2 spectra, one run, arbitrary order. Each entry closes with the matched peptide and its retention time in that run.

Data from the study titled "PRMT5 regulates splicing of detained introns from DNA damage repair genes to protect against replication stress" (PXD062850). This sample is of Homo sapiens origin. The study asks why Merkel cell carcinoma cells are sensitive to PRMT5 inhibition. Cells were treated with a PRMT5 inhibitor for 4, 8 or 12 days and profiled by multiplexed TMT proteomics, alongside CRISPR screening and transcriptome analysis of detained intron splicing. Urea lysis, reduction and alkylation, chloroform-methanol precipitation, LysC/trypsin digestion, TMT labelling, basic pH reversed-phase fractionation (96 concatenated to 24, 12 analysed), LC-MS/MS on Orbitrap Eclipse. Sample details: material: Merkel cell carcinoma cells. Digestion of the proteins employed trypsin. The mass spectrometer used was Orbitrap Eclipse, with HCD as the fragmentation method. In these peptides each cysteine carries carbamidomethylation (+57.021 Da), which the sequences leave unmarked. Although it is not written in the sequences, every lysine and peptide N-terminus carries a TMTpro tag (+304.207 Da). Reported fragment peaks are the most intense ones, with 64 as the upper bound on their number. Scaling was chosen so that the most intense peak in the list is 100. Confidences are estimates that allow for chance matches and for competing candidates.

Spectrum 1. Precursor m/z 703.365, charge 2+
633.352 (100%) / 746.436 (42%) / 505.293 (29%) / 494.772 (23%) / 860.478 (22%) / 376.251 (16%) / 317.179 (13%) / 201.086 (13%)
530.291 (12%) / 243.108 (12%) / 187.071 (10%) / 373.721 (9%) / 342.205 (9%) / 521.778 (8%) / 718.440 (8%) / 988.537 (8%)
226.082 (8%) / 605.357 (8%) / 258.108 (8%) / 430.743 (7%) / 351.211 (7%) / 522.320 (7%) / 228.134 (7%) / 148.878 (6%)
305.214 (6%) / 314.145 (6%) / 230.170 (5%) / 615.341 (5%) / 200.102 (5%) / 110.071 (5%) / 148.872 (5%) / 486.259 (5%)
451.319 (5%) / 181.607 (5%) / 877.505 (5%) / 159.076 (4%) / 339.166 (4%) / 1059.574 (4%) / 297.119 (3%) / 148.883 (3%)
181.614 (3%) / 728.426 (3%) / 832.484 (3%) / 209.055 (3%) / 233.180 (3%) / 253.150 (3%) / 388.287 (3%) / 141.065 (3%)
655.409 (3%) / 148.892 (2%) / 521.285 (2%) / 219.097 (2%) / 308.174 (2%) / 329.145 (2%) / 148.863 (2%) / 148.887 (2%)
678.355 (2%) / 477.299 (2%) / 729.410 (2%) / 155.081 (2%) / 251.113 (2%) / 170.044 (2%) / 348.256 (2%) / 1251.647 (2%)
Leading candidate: AEQINQAAGEA
Certainty: confident, 99%
Other contenders: none in contention
What each peak is: 159.08 internal-GE-CO, 187.07 internal-GE, 200.10 internal-QA, 201.09 y2-H2O, 219.10 y2, 228.13 internal-IN, 243.11 internal-NQ, 258.11 y3-H2O, 305.21 tag ion, 314.15 internal-NQA, 329.15 y4-H2O, 348.26 a1, 376.25 b1, 477.30 a2, 505.29 b2, 605.36 a3, 615.34 b3-H2O, 633.35 b3, 718.44 a4, 728.43 b4-H2O, 729.41 b4-NH3, 746.44 b4, 832.48 a5, 860.48 b5, 988.54 b6, 1059.57 b7
Eluted at 14.8 min

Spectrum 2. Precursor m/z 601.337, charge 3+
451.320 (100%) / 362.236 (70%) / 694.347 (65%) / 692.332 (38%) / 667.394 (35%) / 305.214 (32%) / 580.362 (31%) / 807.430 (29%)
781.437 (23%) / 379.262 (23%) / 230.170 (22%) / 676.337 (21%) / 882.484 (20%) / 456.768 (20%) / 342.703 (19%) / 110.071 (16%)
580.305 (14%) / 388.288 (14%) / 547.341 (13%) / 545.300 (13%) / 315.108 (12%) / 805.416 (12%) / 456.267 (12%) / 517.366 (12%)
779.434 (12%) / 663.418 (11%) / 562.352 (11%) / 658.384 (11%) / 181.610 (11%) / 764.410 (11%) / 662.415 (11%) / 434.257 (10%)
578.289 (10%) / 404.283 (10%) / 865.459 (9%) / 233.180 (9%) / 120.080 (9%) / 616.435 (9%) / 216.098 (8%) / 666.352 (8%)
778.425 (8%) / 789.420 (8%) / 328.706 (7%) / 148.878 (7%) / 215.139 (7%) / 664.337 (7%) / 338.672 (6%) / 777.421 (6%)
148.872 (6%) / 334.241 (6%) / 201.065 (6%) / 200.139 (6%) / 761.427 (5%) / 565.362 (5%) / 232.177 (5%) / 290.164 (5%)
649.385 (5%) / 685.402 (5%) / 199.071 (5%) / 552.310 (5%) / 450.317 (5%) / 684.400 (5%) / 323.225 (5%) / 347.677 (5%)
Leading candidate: GW(diox)NILTNSEK
Certainty: fairly confident, 90%
Other contenders: none in contention
What each peak is: 215.14 internal-LT, 216.10 internal-TN, 305.21 tag ion, 334.24 a1, 362.24 b1, 451.32 y1, 552.31 a2, 562.35 y2-H2O, 580.31 b2, 580.36 y2, 649.39 y3-H2O, 666.35 a3, 667.39 y3, 676.34 b3-H2O, 694.35 b3, 764.41 y4-NH3, 779.43 a4, 781.44 y4, 789.42 b4-H2O, 807.43 b4, 865.46 y5-NH3, 882.48 y5
Eluted at 44.4 min